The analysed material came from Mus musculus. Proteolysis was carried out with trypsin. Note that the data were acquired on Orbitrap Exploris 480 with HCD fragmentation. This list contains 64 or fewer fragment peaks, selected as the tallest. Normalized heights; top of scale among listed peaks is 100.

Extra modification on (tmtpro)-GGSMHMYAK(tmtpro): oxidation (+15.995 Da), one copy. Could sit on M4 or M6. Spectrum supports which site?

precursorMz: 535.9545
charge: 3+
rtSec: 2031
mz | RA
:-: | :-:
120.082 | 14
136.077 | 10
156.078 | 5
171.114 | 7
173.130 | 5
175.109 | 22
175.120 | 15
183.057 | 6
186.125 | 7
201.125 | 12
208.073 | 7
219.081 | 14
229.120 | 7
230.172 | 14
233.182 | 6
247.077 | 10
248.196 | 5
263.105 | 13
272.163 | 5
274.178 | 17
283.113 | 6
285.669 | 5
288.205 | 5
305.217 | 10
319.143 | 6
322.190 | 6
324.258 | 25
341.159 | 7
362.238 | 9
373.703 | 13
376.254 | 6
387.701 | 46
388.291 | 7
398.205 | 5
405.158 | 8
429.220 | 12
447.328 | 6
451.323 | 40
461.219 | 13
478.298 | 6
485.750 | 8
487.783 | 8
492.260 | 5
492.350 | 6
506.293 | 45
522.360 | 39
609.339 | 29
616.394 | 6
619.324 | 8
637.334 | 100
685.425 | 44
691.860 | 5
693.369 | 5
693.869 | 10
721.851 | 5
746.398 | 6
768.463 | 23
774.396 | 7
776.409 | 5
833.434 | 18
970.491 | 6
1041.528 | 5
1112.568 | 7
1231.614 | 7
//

M6 accounts for b5^2 at 387.701, b4 at 637.334 and b5 at 774.396, which M4 cannot do. It is on M6, making the peptide (tmtpro)-GGSMHM(ox)YAK(tmtpro).

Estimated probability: 99%
Fragment assignments: 136.077 [imm(Y)]; 219.081 [int. SM]; 305.217 [whole tag]; 362.238 [b1]; 387.701 [b5^2]; 451.323 [y1]; 461.219 [b6^2]; 478.298 [a3]; 506.293 [b3]; 522.360 [y2]; 609.339 [a4]; 619.324 [b4-H2O]; 637.334 [b4]; 685.425 [y3]; 746.398 [a5]; 768.463 [y4-CH4SO]; 774.396 [b5]